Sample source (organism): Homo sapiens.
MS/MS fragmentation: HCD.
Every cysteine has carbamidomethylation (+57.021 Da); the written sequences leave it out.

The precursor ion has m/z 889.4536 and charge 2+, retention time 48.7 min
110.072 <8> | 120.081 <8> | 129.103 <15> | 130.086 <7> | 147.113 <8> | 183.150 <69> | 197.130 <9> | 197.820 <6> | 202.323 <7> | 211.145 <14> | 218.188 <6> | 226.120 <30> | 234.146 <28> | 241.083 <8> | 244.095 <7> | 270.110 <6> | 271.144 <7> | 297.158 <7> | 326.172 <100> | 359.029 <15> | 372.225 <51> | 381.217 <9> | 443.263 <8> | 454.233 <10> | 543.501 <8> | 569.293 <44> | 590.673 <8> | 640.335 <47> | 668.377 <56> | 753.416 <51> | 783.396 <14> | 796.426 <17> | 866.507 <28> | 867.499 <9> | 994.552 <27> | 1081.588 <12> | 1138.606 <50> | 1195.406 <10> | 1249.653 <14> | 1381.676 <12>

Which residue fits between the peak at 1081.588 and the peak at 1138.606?
It works out to 57.018, which fits glycine (G) (residue mass 57.021).

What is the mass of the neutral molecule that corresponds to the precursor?
It comes to 1776.893 Da, via (m/z − 1.00728) × 2.

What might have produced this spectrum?
DAPLDQGSGAILASTFSK
Estimated probability: 0.99

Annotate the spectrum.
F immonium = 120.081; y1-H2O = 129.103; y1-NH3 = 130.086; y1 = 147.113; internal PL-CO = 183.150; internal PL = 211.145; y2 = 234.146; internal DQ = 244.095; internal PLD = 326.172; y3 = 381.217; internal PLDQ = 454.233; y5 = 569.293; y6 = 640.335; y7 = 753.416; y16++ = 796.426; y8 = 866.507; y10 = 994.552; y11 = 1081.588; y12 = 1138.606; y13-NH3 = 1249.653; y14 = 1381.676

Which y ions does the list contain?
y1, y2, y3, y5, y6, y7, y8, y10, y11, y12, y14 and y16.

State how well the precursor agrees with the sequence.
Theoretical m/z 889.4520; mass error +1.8 ppm.

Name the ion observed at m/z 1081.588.
At m/z 1081.588: y11, corresponding to the last 11 residues (SGAILASTFSK), charge 1+.